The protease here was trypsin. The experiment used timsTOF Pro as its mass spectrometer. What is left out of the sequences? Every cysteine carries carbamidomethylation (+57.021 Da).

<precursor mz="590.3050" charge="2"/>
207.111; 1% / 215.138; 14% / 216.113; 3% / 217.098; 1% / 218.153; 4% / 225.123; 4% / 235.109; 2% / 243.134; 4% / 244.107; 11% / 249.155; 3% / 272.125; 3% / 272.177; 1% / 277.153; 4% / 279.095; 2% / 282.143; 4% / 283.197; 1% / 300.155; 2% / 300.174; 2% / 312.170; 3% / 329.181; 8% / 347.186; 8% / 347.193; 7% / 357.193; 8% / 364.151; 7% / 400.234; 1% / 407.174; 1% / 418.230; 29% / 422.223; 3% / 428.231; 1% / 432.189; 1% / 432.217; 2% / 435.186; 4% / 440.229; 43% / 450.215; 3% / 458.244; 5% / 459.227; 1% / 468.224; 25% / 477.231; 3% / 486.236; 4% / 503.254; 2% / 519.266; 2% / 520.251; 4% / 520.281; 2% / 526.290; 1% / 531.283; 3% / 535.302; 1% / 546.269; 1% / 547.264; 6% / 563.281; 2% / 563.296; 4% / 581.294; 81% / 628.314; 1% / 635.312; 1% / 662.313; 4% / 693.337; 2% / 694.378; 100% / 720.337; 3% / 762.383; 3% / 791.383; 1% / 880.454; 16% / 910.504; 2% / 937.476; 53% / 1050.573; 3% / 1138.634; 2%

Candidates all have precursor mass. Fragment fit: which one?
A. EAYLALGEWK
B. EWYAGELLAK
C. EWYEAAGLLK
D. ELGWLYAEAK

ELGWLYAEAK, candidate D.

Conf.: very strong, 99%
Peak annotations:
207.111: internal-YA-CO
215.138: a2
216.113: internal-GW-CO
218.153: y2
225.123: b2-H2O
235.109: internal-YA
243.134: b2
244.107: internal-GW
272.125: internal-AEA
277.153: internal-LY
282.143: b3-H2O
300.155: b3
329.181: y3-H2O
347.193: y3
357.193: internal-LGW
364.151: internal-YAE
418.230: y4
432.217: y7-NH3²⁺
435.186: internal-YAEA
458.244: a4
468.224: b4-H2O
477.231: internal-LYAE
486.236: b4
563.281: y5-H2O
581.294: y5
694.378: y6
762.383: b6
880.454: y7
937.476: y8
1050.573: y9